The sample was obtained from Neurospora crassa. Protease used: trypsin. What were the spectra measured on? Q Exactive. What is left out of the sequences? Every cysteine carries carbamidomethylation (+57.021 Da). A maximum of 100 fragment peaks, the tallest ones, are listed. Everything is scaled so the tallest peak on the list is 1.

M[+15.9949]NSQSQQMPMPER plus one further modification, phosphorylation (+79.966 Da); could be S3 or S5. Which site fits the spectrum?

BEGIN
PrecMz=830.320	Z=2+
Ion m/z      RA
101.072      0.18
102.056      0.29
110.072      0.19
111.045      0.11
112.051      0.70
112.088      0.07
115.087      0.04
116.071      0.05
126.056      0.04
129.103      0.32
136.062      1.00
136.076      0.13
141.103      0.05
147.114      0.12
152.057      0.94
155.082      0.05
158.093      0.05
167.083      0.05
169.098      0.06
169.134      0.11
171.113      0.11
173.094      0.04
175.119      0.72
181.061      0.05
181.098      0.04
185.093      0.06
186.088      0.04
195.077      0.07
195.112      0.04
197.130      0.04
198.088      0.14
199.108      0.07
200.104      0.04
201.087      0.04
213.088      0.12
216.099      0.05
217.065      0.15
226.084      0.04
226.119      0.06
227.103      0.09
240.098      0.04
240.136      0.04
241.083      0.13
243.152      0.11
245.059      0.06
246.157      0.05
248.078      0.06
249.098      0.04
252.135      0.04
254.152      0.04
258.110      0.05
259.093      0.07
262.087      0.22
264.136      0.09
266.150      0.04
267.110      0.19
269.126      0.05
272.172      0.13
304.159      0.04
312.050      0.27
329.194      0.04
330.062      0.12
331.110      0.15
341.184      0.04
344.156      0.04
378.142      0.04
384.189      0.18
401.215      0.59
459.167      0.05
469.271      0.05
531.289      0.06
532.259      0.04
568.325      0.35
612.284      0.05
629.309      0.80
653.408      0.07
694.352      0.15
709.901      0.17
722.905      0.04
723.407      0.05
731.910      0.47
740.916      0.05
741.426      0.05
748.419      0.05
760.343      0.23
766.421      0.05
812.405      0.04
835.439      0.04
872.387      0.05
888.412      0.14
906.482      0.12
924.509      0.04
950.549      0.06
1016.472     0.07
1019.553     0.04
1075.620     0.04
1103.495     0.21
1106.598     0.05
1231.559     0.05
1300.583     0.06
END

The peptide is M[+15.9949]NS[+79.9663]QSQQMPMPER, with the modification on S3. y9 at 1103.495 and y10 at 1231.559 can be matched with the modification on S3, but not with it on S5.

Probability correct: 99%
Identified fragments: 101.072 Q immonium; 102.056 E immonium; 112.088 R-NH3 immonium; 158.093 y1-NH3; 175.119 y1; 198.088 b2-CH4SO; 245.059 b2-NH3; 262.087 b2; 304.159 y2; 331.110 b3-H3PO4; 344.156 internal QSQ; 384.189 y3-NH3; 401.215 y3; 459.167 b4-H3PO4; 532.259 y4; 612.284 y5-NH3; 629.309 y5; 760.343 y6; 888.412 y7; 1016.472 y8; 1103.495 y9; 1231.559 y10; 1300.583 y11-H3PO4